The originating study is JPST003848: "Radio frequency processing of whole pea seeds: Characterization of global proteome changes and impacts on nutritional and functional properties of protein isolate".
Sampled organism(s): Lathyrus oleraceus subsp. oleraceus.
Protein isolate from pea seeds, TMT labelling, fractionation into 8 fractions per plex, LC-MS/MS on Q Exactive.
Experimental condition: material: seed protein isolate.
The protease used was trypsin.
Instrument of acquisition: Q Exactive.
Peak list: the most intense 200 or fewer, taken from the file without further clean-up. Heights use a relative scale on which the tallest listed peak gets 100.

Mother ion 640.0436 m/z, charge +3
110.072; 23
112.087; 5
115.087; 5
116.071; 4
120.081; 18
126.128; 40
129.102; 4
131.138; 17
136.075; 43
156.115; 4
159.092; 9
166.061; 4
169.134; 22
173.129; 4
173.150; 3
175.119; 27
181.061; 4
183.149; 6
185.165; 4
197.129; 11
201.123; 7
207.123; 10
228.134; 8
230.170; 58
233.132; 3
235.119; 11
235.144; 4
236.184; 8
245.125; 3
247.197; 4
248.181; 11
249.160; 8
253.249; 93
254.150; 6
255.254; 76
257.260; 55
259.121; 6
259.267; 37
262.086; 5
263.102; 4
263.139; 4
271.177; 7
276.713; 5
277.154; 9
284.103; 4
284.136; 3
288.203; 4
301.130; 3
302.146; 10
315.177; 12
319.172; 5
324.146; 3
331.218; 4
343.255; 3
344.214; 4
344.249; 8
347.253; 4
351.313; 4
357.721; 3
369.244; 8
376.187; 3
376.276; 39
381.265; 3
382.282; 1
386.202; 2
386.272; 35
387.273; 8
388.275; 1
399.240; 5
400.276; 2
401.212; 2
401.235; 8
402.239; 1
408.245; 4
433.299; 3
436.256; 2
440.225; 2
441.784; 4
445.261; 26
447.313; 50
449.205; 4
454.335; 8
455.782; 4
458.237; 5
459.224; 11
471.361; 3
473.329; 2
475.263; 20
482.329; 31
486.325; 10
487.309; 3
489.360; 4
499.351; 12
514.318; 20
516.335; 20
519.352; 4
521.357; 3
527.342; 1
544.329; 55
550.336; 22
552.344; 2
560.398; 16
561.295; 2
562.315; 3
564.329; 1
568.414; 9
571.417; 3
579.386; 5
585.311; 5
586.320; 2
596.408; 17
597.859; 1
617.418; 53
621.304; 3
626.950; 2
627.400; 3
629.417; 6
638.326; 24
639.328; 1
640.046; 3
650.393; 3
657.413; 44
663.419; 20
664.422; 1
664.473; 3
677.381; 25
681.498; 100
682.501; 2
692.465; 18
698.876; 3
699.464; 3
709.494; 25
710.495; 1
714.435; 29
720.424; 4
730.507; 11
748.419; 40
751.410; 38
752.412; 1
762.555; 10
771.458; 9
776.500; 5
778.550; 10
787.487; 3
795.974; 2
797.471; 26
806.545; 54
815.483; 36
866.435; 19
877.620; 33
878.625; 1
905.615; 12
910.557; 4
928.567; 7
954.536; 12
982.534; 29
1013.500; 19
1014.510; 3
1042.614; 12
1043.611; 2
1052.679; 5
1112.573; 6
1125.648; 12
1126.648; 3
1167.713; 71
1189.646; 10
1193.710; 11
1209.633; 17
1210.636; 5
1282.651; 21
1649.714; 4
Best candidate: (tmt)-RIPIPVFDLYGVGSR - high, 99%
PTMs: a TMT 6/10/11-plex tag on the N-terminus | Monoisotopic mass: 1917.1039 Da | Explained intensity: 39% | Source protein: Mutanase (KIW84_050088, A0A9D4WHN7) | Protein positions: 126-140
Matched peaks: 112.09 (imm R-NH3), 120.08 (imm F), 126.13 (reporter), 131.14 (reporter), 136.08 (imm Y), 175.12 (y_1), 230.17 (whole tag), 245.13 (y_2-NH3), 302.15 (y_3-NH3), 319.17 (y_3), 376.19 (int(FDL)), 386.27 (b_1), 387.27 (b_1 13C), 388.28 (b_1 13C2), 401.21 (y_4-NH3), 449.21 (int(DLYG)), 458.24 (y_5-NH3), 459.22 (int(PVFD)), 471.36 (a_2), 475.26 (y_5), 482.33 (b_2-NH3), 499.35 (b_2), 568.41 (a_3), 579.39 (b_3-NH3), 596.41 (b_3), 621.30 (y_6-NH3), 638.33 (y_6), 639.33 (y_6 13C), 640.05 (p^3+), 681.50 (a_4), 682.50 (a_4 13C), 692.47 (b_4-NH3), 709.49 (b_4), 710.50 (b_4 13C), 751.41 (y_7), 752.41 (y_7 13C), 778.55 (a_5), 806.55 (b_5), 866.44 (y_8), 877.62 (a_6), 878.63 (a_6 13C), 905.62 (b_6), 1013.50 (y_9), 1014.51 (y_9 13C), 1052.68 (b_7), 1112.57 (y_10), 1167.71 (b_8), 1209.63 (y_11), 1210.64 (y_11 13C)